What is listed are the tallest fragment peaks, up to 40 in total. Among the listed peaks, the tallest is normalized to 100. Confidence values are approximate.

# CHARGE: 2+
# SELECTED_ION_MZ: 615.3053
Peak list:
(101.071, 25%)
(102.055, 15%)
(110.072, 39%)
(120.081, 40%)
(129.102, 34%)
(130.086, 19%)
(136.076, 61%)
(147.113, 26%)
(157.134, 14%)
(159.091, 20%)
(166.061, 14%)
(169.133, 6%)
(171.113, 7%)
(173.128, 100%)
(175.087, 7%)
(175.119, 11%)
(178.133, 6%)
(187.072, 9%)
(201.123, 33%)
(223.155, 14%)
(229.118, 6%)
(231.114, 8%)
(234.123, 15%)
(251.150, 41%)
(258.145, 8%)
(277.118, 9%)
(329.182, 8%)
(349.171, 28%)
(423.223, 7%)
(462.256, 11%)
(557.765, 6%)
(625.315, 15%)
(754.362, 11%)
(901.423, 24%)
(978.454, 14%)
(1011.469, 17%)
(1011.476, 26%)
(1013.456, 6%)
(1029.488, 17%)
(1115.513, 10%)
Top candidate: SIQFEYISDK
Chance of being right: 99%
Mods: none
Chemical formula: C56H84N12O19
Mass error: -1.2 ppm
Intensity explained: 64%
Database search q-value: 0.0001
Protein's organism: Danio rerio
Identified fragments: 101.071 is imm. Q | 102.055 is imm. E | 120.081 is imm. F | 129.102 is y1-H2O+ | 130.086 is y1-NH3+ | 136.076 is imm. Y | 147.113 is y1+ | 173.128 is a2+ | 201.123 is b2+ | 277.118 is int. FE | 329.182 is b3+ | 349.171 is y3+ | 462.256 is y4+ | 625.315 is y5+ | 754.362 is y6+ | 901.423 is y7+ | 1011.476 is y8-H2O+ | 1029.488 is y8+

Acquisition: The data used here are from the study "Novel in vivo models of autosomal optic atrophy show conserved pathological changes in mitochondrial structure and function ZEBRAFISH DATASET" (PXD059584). Material from Danio rerio was analysed. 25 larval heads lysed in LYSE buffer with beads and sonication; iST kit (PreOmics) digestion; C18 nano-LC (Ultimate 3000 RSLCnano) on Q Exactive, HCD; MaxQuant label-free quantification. The sample: material: larval heads. enzyme=trypsin. Data were collected on Q Exactive. Peaks come from MaxQuant's processed lists, in which most multiply charged fragments are given as 1+.